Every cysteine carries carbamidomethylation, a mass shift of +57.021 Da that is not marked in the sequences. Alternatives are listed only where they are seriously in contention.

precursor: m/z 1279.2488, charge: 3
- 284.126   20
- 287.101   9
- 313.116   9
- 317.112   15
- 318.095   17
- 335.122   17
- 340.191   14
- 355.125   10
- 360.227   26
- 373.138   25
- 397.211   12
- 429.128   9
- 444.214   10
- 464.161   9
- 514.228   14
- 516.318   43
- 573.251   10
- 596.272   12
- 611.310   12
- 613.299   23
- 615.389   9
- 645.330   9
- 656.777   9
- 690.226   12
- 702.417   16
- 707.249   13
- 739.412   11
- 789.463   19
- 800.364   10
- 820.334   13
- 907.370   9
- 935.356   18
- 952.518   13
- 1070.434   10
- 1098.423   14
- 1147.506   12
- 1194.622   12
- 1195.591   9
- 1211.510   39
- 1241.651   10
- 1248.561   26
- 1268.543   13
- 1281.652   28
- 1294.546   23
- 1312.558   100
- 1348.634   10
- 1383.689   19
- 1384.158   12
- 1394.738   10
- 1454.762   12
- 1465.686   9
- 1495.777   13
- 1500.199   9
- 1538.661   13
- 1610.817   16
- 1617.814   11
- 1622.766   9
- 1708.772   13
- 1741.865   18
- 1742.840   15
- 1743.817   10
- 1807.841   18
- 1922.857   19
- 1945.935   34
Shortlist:
- M[Oxidation]SGEQRDDYLTPEGLVDKPELYAAAYSLNEENSD (fairly high)
Chemical formula: C163H247N41O64S | Error: +5.0 ppm | Intensity explained: 53% | Backbone bonds with an ion: 15 of 33 | Peptide ends: one end was not made by the enzyme | Order taken from the database: M1-D7, P12-E13, G14-L15, K18-L21, Y22-A25, S27-L28, N29-E30, N32-D34
Ion assignments:
- 284.126   20 PEG internal
- 287.101   9 none
- 313.116   9 none
- 317.112   15 y(3)-H2O+
- 318.095   17 y(3)-NH3+
- 335.122   17 y(3)+
- 340.191   14 PEL internal
- 355.125   10 NEE-H2O internal
- 360.227   26 none
- 373.138   25 NEE internal
- 397.211   12 PEGL internal
- 429.128   9 none
- 444.214   10 SLNE internal
- 464.161   9 y(4)+
- 514.228   14 none
- 516.318   43 none
- 573.251   10 none
- 596.272   12 none
- 611.310   12 PEGLVD internal
- 613.299   23 none
- 615.389   9 none
- 645.330   9 PELYAA internal
- 656.777   9 b(11)++
- 690.226   12 y(6)-NH3+
- 702.417   16 none
- 707.249   13 y(6)+
- 739.412   11 none
- 789.463   19 none
- 800.364   10 none
- 820.334   13 b(7)+
- 907.370   9 y(8)+
- 935.356   18 b(8)+
- 952.518   13 none
- 1070.434   10 y(9)+
- 1098.423   14 b(9)+
- 1147.506   12 b(10)-CH4SO+
- 1194.622   12 none
- 1195.591   9 b(21)++
- 1211.510   39 b(10)+
- 1241.651   10 none
- 1248.561   26 b(11)-CH4SO+
- 1268.543   13 none
- 1281.652   28 none
- 1294.546   23 b(11)-H2O+
- 1312.558   100 b(11)+
- 1348.634   10 none
- 1383.689   19 none
- 1384.158   12 none
- 1394.738   10 none
- 1454.762   12 none
- 1465.686   9 none
- 1495.777   13 none
- 1500.199   9 b(27)-NH3++
- 1538.661   13 b(13)+
- 1610.817   16 none
- 1617.814   11 none
- 1622.766   9 none
- 1708.772   13 b(15)+
- 1741.865   18 none
- 1742.840   15 none
- 1743.817   10 none
- 1807.841   18 b(16)+
- 1922.857   19 b(17)+
- 1945.935   34 none

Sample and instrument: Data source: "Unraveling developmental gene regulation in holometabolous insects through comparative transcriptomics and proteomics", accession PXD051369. The sample derives from Bombyx mori. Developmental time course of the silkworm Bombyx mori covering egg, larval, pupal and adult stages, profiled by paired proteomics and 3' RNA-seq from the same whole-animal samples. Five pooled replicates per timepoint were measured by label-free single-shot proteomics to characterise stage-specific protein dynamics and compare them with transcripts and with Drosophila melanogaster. Sample conditions: material: whole animal; time: egg, freshly laid (white); stage: egg. The protease used was trypsin. Instrument = Orbitrap Exploris 480; fragmentation = HCD.